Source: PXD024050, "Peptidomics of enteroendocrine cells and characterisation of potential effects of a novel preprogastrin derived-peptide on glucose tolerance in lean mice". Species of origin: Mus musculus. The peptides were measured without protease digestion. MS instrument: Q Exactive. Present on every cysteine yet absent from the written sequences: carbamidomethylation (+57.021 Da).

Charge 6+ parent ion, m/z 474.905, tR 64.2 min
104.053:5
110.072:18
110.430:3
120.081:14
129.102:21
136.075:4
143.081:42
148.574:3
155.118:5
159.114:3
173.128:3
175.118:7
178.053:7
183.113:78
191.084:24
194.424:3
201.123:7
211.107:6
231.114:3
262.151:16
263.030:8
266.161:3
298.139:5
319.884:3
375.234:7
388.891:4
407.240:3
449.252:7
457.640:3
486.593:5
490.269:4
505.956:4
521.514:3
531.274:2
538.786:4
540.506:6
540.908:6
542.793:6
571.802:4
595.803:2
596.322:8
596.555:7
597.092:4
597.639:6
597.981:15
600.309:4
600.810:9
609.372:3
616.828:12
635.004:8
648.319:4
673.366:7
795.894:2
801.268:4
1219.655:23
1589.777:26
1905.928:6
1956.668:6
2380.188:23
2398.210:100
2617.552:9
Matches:
1) EVSMDDHKLSLDELHRKYGTDLSR	90%
PTMs: none
Theoretical neutral mass: 2843.3872 Da
Explained intensity: 42%
Protein: Sodium/potassium-transporting ATPase subunit alpha-1 (Atp1a1, Q8VDN2)
Location: 38-61
Organism: Mus musculus
Fragment annotation: 104.05 = imm. M, 110.07 = imm. H, 136.08 = imm. Y, 175.12 = y1, 201.12 = a2, 211.11 = b2-H2O, 262.15 = y2, 266.16 = HK internal, 298.14 = b3-H2O, 375.23 = y3, 449.25 = y11+++, 490.27 = y4, 616.83 = y10++, 635.00 = y16+++, 648.32 = y6, 673.37 = y11++, 1589.78 = y13, 1905.93 = b16, 2380.19 = y20-H2O, 2398.21 = y20